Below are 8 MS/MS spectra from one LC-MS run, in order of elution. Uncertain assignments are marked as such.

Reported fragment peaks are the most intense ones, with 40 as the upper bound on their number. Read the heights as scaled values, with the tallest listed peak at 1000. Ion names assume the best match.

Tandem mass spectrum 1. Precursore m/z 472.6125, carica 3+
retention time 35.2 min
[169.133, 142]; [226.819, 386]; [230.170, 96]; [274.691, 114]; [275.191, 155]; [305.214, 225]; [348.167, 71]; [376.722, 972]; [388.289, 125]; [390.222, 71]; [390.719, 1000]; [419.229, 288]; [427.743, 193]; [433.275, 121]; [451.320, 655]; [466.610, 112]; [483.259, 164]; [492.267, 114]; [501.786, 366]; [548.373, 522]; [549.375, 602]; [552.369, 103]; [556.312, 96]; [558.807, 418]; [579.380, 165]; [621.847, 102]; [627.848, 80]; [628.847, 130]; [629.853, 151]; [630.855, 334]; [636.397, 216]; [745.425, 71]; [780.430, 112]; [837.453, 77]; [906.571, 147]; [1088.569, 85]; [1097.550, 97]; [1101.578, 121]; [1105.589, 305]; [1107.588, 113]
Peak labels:
451.320 → y1
579.380 → y2
636.397 → y3
433.275 → b1
780.430 → b4
390.719 → b4++
837.453 → b5
419.229 → b5++
483.259 → b6++
466.610 → prec-H2O+++
348.167 → internal LD(-18.01)H
305.214 → whole tag
Peptide call: (+304.21)-QLD(-18.01)HGQK(+304.21) (high, 85%)
Modified residues: a TMTpro tag on the N-terminus, dehydration on D3 and a TMTpro tag on K7
Molecular formula: C50[13C]14H104N14[15N]4O17
Theoretical neutral mass: 1414.8178 Da
Cleavages seen: 4 of 6
Order not shown by the fragments: L2-H4

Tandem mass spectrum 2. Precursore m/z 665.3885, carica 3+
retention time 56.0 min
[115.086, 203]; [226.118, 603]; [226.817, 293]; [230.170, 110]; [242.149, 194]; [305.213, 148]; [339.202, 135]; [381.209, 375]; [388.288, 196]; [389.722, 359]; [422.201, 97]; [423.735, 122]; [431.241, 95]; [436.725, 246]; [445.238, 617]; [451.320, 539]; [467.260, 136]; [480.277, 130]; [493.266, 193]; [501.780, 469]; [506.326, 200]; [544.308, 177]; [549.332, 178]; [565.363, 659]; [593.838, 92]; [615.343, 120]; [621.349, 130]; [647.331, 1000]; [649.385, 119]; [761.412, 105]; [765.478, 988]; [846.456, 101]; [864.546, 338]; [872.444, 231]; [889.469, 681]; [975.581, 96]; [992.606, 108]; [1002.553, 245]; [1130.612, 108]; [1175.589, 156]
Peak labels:
451.320 → y1
565.363 → y2
765.478 → y4
864.546 → y5
992.606 → y6
549.332 → b2
761.412 → b4
381.209 → b4++
889.469 → b5
445.238 → b5++
1002.553 → b6
501.780 → b6++
1130.612 → b7
615.343 → b8++
649.385 → y3-NH3
975.581 → y6-NH3
647.331 → b3-NH3
872.444 → b5-NH3
436.725 → b5-NH3++
493.266 → b6-NH3++
226.118 → internal PQ
242.149 → internal QL
339.202 → internal PQL
467.260 → internal PQLQ
305.213 → whole tag
Peptide call: (+304.21)-SR(+0.98)DPQLQVVTNK(+304.21) (low, 55%); (+304.21)-SRDPQ(+0.98)LQVVTNK(+304.21) (very low, 10%)
These differ only in where the modification sits.

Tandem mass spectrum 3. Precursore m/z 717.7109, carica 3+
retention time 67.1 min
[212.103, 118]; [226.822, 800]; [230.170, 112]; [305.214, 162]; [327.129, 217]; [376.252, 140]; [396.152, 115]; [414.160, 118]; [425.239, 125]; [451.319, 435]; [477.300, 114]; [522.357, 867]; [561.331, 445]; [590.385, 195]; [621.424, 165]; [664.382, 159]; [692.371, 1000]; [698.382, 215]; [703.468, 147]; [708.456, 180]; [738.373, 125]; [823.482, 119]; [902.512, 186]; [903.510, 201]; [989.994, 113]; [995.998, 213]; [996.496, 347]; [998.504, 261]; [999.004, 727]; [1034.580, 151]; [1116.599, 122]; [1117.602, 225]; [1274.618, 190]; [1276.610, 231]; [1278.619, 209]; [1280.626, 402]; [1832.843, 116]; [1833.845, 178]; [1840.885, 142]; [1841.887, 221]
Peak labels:
451.319 → y1
477.300 → b2
590.385 → b3
703.468 → b4
305.214 → whole tag
Peptide call: (+304.21)-TAIIWEGDDASQSK(+304.21) with a sodium ion in place of a proton (+21.982 Da) (unlocalised) (low, 40%)

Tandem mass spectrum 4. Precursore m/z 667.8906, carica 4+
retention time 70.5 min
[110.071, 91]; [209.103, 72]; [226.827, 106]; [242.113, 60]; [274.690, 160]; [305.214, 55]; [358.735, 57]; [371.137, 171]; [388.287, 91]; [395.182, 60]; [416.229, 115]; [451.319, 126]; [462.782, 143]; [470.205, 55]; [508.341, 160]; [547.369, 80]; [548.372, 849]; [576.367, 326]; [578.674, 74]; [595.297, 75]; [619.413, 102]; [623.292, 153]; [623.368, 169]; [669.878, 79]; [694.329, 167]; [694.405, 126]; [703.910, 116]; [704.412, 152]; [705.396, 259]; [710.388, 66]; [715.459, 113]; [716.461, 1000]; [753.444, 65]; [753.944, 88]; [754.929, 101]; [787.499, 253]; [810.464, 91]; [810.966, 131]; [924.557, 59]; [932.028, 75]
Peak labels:
451.319 → y1
508.341 → y2
623.368 → y3
694.405 → y4
576.367 → b3
703.910 → b8++
753.444 → b9++
810.464 → b10++
548.372 → a3
305.214 → whole tag
704.412 → b8++ isotope
753.944 → b9++ isotope
810.966 → b10++ isotope
Peptide call: (+304.21)-TGIPDADK(+304.21)VNIQIADGK(+304.21) at M+1 (low, 45%); (+304.21)-TGIPDADK(+304.21)VNIQ(+0.98)IADGK(+304.21) (very low, 20%); (+304.21)-TGIPDADK(+304.21)VN(+0.98)IQIADGK(+304.21) (very low, 20%)

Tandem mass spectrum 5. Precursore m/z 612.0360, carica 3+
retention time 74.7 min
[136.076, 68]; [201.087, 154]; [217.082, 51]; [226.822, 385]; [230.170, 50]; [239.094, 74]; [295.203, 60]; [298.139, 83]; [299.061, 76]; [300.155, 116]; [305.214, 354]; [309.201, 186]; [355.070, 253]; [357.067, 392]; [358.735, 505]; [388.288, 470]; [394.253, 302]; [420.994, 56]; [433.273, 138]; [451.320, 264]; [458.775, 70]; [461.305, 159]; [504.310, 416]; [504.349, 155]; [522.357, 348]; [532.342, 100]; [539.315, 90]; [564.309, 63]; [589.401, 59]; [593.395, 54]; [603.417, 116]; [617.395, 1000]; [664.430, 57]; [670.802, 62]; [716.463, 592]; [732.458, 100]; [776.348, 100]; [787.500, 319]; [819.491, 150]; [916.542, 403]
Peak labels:
451.320 → y1
522.357 → y2
732.458 → y4
819.491 → y5
433.273 → b1
504.310 → b2
617.395 → b3
716.463 → b4
787.500 → b5
916.542 → b6
504.349 → y2-H2O
603.417 → y3-H2O
589.401 → a3
201.087 → internal AE
298.139 → internal VSE(-18.01)
300.155 → internal VAE
305.214 → whole tag
Peptide call: (+304.21)-QAIVAEVSE(-18.01)VAK(+304.21) (low, 40%); (+304.21)-QAIVAEVS(-18.01)EVAK(+304.21) (very low, 30%)
These differ only in where the modification sits.

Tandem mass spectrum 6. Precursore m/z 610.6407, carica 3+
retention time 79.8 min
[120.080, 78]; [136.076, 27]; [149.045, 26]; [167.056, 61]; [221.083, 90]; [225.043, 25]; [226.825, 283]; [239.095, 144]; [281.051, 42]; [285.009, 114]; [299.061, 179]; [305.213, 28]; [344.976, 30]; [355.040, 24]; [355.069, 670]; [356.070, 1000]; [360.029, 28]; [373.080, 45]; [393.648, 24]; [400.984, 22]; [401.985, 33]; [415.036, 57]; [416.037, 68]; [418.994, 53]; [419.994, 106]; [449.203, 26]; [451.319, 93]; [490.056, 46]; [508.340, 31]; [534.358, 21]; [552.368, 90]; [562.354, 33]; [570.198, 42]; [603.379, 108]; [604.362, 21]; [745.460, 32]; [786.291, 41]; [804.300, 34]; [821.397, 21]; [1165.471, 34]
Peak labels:
451.319 → y1
552.368 → y2
221.083 → b4++
570.198 → b5
804.300 → b7
1165.471 → b10
534.358 → y2-H2O
786.291 → b7-H2O
393.648 → b7-H2O++
120.080 → imm. F
305.213 → whole tag
Peptide call: HDGMEFSFVDLTK(+304.21) (high, 85%)
Modified residues: a TMTpro tag on K13
Molecular formula: C76[13C]7H125N17[15N]2O25S
Theoretical neutral mass: 1828.8990 Da
Cleavages seen: 6 of 12
Order not shown by the fragments: H1-M4, F6-S7, F8-D10

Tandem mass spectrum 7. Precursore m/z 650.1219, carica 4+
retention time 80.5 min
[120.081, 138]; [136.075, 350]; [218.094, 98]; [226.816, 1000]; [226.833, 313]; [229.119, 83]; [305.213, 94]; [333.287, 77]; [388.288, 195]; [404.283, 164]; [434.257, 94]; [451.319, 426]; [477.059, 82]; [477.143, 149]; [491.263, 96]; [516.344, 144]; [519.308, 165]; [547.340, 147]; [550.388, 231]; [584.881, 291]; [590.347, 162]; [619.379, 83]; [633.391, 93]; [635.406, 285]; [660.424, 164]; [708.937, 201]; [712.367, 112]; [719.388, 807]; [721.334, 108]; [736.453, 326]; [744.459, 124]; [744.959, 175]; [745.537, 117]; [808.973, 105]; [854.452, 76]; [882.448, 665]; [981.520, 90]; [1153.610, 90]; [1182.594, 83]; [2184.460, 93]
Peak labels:
451.319 → y1
550.388 → y2
736.453 → y4
584.881 → y5++
635.406 → y6++
708.937 → y7++
744.459 → y8++
808.973 → y9++
404.283 → b1
519.308 → b2
590.347 → b3
719.388 → b4
882.448 → b5
981.520 → b6
854.452 → a5
229.119 → internal VE
120.081 → imm. F
136.075 → imm. Y
305.213 → whole tag
744.959 → y8++ isotope
Peptide call: (+304.21)-VN(+0.98)AEYVEAFTK(+304.21)GEVK(+304.21) (very high, 99%)
Modified residues: a TMTpro tag on the N-terminus, deamidation on N2, a TMTpro tag on K11 and a TMTpro tag on K15
Molecular formula: C100[13C]21H192N20[15N]6O35
Theoretical neutral mass: 2596.4570 Da
Cleavages seen: 13 of 14
Order not shown by the fragments: G12-E13

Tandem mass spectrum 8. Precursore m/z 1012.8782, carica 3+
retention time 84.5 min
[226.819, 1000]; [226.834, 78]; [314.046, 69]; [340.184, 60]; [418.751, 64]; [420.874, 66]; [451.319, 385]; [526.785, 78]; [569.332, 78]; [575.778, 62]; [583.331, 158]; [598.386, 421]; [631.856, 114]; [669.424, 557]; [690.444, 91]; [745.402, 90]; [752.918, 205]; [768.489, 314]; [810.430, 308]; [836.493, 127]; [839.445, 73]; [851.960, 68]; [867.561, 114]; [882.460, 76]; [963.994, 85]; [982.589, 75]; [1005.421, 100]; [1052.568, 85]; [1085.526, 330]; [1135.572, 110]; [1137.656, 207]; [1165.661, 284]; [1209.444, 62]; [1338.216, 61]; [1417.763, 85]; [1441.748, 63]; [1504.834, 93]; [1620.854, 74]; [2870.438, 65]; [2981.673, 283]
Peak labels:
451.319 → y1
598.386 → y2
669.424 → y3
768.489 → y4
867.561 → y5
982.589 → y6
1417.763 → y10
836.493 → b4
418.751 → b4++
1052.568 → b6
526.785 → b6++
1165.661 → b7
583.331 → b7++
631.856 → b8++
1504.834 → b10
752.918 → b10++
810.430 → b11++
882.460 → b13++
963.994 → b14++
1085.526 → b16++
1137.656 → a7
340.184 → internal PLE
Peptide call: (+304.21)-RFLDESLPLEN(+0.98)GSYQDVVAFK(+304.21) (very high, 99%)
Modified residues: a TMTpro tag on the N-terminus, deamidation on N11 and a TMTpro tag on K21
Molecular formula: C126[13C]14H216N28[15N]4O42
Theoretical neutral mass: 3035.6101 Da
Cleavages seen: 14 of 20
Order not shown by the fragments: R1-D4, E5-S6, L9-E10, G12-S13

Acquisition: Proteolysis: trypsin. Data acquired on Orbitrap Fusion Lumos.